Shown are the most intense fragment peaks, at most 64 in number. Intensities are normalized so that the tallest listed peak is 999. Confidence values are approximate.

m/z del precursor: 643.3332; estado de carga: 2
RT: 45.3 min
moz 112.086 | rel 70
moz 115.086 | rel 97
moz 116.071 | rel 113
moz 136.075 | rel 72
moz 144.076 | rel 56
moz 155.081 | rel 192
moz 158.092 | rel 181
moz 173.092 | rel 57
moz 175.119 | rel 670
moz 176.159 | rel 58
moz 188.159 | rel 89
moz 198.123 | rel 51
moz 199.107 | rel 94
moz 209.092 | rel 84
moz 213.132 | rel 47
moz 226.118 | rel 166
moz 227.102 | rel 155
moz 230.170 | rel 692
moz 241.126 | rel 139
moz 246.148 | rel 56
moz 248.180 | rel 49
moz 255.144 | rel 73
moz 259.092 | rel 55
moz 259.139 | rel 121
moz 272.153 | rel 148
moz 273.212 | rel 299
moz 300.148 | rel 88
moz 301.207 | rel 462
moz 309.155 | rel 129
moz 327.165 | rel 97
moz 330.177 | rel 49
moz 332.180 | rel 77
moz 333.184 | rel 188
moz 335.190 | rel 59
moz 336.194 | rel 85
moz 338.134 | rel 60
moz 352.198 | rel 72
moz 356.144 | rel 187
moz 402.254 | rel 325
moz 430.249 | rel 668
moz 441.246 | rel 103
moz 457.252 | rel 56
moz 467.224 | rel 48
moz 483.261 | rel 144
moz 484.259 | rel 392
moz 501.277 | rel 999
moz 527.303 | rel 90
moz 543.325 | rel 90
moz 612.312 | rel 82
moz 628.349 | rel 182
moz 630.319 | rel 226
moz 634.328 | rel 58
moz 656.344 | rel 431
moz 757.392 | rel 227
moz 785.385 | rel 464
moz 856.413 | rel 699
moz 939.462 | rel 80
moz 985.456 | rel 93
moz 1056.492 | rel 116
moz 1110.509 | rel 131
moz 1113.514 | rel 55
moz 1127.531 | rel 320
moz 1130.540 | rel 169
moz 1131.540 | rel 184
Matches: {"[+229.1629]-AEPEEPGATR": 0.99}
Mods: a TMT 6/10/11-plex tag on the N-terminus | Formula: C51[13C]4H89N14[15N]O20 | Calculated mass: 1284.6513 Da | Precursor mass error: +0.4 ppm | Bonds covered: 7 of 9 | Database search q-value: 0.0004 | Precursor neutral mass: 1284.652 Da | Order not fixed by the main ion series: P6-G7, A8-T9
Peak labels: 175.119: y1, 501.277: y5, 630.319: y6, 856.413: y8, 985.456: y9, 301.207: b1, 430.249: b2, 527.303: b3, 656.344: b4, 785.385: b5, 939.462: b7, 158.092: y1-NH3, 259.139: y2-NH3, 330.177: y3-NH3, 612.312: y6-H2O, 273.212: a1, 402.254: a2, 628.349: a4, 757.392: a5, 634.328: precursor-H2O 2+, 155.081: internal PG, 173.092: internal AT, 199.107: internal EP-CO, 209.092: internal EP-H2O, 226.118: internal PGA, 227.102: internal EP, 259.092: internal EE, 327.165: internal PGAT, 338.134: internal EPE-H2O, 356.144: internal EPE, 112.086: imm R-NH3, 230.170: whole tag

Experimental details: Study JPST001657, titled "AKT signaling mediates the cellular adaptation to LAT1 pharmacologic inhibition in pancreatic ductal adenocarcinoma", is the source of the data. Sampled organism(s): Homo sapiens. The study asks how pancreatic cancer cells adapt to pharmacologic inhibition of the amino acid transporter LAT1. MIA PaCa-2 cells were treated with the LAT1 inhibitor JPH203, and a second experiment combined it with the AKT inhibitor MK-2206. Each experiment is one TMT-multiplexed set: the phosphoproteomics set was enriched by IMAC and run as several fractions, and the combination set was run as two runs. Experimental condition: strain: MIA PaCa-2; material: cells. Proteins were digested with trypsin. The instrument in this experiment was Q Exactive.